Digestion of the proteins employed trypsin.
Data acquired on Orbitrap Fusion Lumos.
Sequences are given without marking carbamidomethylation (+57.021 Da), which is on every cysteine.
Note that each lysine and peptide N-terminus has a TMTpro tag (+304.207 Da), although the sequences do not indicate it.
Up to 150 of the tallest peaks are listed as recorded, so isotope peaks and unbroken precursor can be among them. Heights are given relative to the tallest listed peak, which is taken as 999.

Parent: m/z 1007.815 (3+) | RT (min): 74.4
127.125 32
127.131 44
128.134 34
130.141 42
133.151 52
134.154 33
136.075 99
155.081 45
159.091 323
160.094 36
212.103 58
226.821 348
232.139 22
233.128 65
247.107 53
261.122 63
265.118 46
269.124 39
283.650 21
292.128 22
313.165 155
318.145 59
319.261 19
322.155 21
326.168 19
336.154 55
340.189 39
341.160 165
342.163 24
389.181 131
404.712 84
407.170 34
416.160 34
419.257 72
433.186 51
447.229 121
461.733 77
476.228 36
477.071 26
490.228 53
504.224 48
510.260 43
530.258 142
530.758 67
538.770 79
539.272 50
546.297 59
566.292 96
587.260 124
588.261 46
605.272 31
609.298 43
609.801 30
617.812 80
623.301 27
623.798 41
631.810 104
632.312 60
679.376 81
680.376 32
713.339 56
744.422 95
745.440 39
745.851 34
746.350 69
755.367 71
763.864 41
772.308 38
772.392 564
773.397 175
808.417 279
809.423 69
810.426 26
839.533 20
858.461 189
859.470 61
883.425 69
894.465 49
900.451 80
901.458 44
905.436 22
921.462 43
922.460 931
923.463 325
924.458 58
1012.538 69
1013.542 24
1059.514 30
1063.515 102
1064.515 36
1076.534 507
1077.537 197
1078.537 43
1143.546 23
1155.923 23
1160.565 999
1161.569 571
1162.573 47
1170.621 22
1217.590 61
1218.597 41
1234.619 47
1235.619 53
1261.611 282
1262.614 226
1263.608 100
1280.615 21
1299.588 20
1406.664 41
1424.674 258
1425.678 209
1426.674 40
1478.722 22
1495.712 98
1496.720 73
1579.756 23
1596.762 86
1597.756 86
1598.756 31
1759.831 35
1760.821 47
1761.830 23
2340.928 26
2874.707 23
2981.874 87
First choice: NM(ox)LENPGWYTAYTPYQPEVSQGR
Confidence: 99%
Other contenders: none
Modified residues: oxidation on M2
Calculated mass: 3020.4299 Da
Matched intensity: 78%
Bond coverage: 18 of 22
Measured neutral mass: 3020.423 Da
Order not shown by the fragments: P6-G7, P17-E18, S20-Q21, G22-R23
Peaks accounted for: 232.139 (y_2); 447.229 (y_4); 546.297 (y_5); 772.392 (y_7); 900.451 (y_8); 1063.515 (y_9); 1160.565 (y_10); 1261.611 (y_11); 1424.674 (y_12); 1495.712 (y_13); 1596.762 (y_14); 1759.831 (y_15); 419.257 (b_1); 566.292 (b_2); 679.376 (b_3); 808.417 (b_4); 922.460 (b_5); 1076.534 (b_7); 1760.821 (b_12); 755.367 (y_7-NH3); 883.425 (y_8-NH3); 1143.546 (y_10-NH3); 1406.664 (y_12-H2O); 744.422 (b_4-CH4SO); 858.461 (b_5-CH4SO); 905.436 (b_5-NH3); 1012.538 (b_7-CH4SO); 1059.514 (b_7-NH3); 1579.756 (b_11-H2O); 894.465 (a_5); 155.081 (internal PG); 212.103 (internal NP); 233.128 (internal PY-CO); 247.107 (internal YT-H2O); 261.122 (internal PY); 265.118 (internal YT); 269.124 (internal NPG); 292.128 (internal YQ); 318.145 (internal YTA-H2O); 326.168 (internal PEV); 336.154 (internal YTA); 341.160 (internal PGW); 389.181 (internal PYQ); 407.170 (internal GWY); 490.228 (internal TPYQ); 504.224 (internal PGWY); 605.272 (internal PGWYT); 136.075 (imm. Y); 159.091 (imm. W); 127.125 (tag reporter); 127.131 (tag reporter); 128.134 (tag reporter); 130.141 (tag reporter); 133.151 (tag reporter); 134.154 (tag reporter); 160.094 (imm. W M+1); 342.163 (internal PGW M+1); 680.376 (b_3 M+1); 773.397 (y_7 M+1); 809.423 (b_4 M+1); 810.426 (b_4 M+2); 859.470 (b_5-CH4SO M+1); 901.458 (y_8 M+1); 923.463 (b_5 M+1); 924.458 (b_5 M+2); 1013.542 (b_7-CH4SO M+1); 1064.515 (y_9 M+1); 1077.537 (b_7 M+1); 1078.537 (b_7 M+2); 1161.569 (y_10 M+1); 1162.573 (y_10 M+2); 1262.614 (y_11 M+1); 1263.608 (y_11 M+2); 1425.678 (y_12 M+1); 1426.674 (y_12 M+2); 1496.720 (y_13 M+1); 1597.756 (y_14 M+1); 1598.756 (y_14 M+2); 1761.830 (b_12 M+1)